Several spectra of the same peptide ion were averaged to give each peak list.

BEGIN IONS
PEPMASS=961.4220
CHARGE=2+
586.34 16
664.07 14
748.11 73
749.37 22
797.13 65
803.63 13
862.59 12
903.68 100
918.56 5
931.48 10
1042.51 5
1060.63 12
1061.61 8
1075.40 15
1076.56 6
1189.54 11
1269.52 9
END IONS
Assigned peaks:
y4	586.34
y5	749.37
y6	862.59
y12^2+	797.13
y7-H3PO4	931.48
y9-H3PO4	1189.54
y9-H2O	1269.52
y10-H3PO4^2+	664.07
y12-H3PO4^2+	748.11
b9-H2O	1042.51
b10-H3PO4	1075.40
y8-H3PO4 or b9	1060.63
b10-H3PO4 isotope	1076.56
Candidates, best first:
1. LSEPAHEES(ph)IYFTYR (95%)
Modifications: phosphorylation on S9; Molecular formula: C84H121N20O30P; Theoretical neutral mass: 1920.8295 Da; Matched intensity: 68%; Cleavages seen: 4 of 14; Organism: Plasmodium falciparum

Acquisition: Sample species: Plasmodium falciparum. The peptide ions were fragmented by CID. Fragment masses are of low resolution, good to about 0.5 m/z.